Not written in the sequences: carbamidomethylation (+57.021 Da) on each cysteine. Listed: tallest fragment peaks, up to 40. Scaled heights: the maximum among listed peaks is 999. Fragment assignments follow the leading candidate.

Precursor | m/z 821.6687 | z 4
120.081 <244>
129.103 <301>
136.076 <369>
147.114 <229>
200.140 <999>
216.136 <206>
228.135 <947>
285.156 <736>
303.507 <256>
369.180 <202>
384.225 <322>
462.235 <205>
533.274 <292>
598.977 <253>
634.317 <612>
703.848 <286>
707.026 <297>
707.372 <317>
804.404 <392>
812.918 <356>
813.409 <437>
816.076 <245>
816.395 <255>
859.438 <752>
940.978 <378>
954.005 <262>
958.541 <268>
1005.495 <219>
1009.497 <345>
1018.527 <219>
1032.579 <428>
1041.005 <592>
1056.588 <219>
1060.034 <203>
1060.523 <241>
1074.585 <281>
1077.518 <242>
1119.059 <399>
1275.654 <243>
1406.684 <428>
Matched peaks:
m/z 634.317: y6
m/z 533.274: y5
m/z 954.005: b17++
m/z 816.395: b8
m/z 1077.518: y10
m/z 216.136: b2
m/z 462.235: y4
m/z 1060.034: b19-NH3++
Ranked matches:
- SKMGAVQNRLEHTINNLQTASENLTAAESR | toss-up

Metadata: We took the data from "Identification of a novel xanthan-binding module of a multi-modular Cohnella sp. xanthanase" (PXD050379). Sample source (organism): Cohnella sp. Sample conditions: strain: 56 VKM B-36720; genome: JAZDQE000000000; material: culture supernatant (secretome); extract: in-gel tryptic digest. Protein digestion was performed with trypsin. Spectra were acquired by HCD fragmentation; the instrument was Q Exactive HF.